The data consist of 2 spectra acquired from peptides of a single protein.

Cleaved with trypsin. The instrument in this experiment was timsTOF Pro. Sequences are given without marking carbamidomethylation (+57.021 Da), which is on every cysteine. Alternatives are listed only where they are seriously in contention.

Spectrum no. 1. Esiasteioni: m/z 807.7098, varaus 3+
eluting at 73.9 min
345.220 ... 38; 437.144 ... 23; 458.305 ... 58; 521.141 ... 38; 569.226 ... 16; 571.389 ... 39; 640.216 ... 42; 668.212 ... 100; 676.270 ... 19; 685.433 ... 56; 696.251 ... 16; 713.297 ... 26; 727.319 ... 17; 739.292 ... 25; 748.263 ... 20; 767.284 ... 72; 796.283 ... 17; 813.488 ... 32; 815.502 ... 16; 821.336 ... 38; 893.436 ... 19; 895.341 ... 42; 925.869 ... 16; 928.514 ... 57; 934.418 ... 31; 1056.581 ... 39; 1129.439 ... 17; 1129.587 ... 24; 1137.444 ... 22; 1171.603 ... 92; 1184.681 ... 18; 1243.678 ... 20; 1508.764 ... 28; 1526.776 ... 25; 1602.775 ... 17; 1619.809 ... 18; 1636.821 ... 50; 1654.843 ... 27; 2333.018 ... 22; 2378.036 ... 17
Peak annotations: 345.220 is y3 +LGR, 458.305 is y4 +I, 571.389 is y5 +L, 685.433 is y6 +N, 813.488 is y7 +Q, 928.514 is y8 +D, 1056.581 is y9 +Q, 1171.603 is y10 +D, 1526.776 is y13 +QNL, 1654.843 is y14 +Q, 521.141 is b4, 668.212 is b5 +F, 767.284 is b6 +V, 895.341 is b7 +Q, 1137.444 is b9 +QN, 1508.764 is y13-18, 1636.821 is y14-18, 2333.018 is y19-17, 640.216 is a5, 437.144 is CEF internal
Ranked matches:
* ACCEFVQQNLDQDQNLILGR (confidence 99%)

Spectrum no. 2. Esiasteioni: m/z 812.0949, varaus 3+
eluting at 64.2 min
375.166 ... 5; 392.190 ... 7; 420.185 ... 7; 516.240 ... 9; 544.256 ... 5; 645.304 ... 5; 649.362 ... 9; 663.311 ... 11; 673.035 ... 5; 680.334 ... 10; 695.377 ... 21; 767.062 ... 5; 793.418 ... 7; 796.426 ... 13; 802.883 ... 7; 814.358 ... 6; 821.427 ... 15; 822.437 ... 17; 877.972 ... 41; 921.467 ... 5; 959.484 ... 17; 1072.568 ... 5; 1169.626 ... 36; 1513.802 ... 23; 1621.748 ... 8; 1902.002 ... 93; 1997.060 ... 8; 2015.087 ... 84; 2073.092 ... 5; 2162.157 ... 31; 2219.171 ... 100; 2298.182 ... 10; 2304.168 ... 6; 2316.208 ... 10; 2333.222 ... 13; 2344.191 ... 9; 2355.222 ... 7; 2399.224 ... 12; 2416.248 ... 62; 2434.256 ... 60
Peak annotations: 695.377 is y6, 796.426 is y7 +T, 959.484 is y8 +Y, 1072.568 is y9 +L, 1169.626 is y10 +P, 649.362 is y11(2+) +K, 1513.802 is y13 +TD, 821.427 is y14(2+) +Q, 877.972 is y15(2+) +I, 1902.002 is y16 +F, 2015.087 is y17 +L, 2162.157 is y18 +F, 2219.171 is y19 +G, 2333.222 is y20 +N, 420.185 is b4, 680.334 is b6 +LF, 793.418 is b7 +I, 921.467 is b8 +Q, 1997.060 is y17-18, 2316.208 is y20-17, 516.240 is b5-17, 663.311 is b6-17, 392.190 is a4, 2434.256 is precursor
Ranked matches:
* TNGFLFIQTDKPLYTPHQSVK (confidence 99%)

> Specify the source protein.
Complement component 5 (c5, A0A8C9XJE4, Sander lucioperca).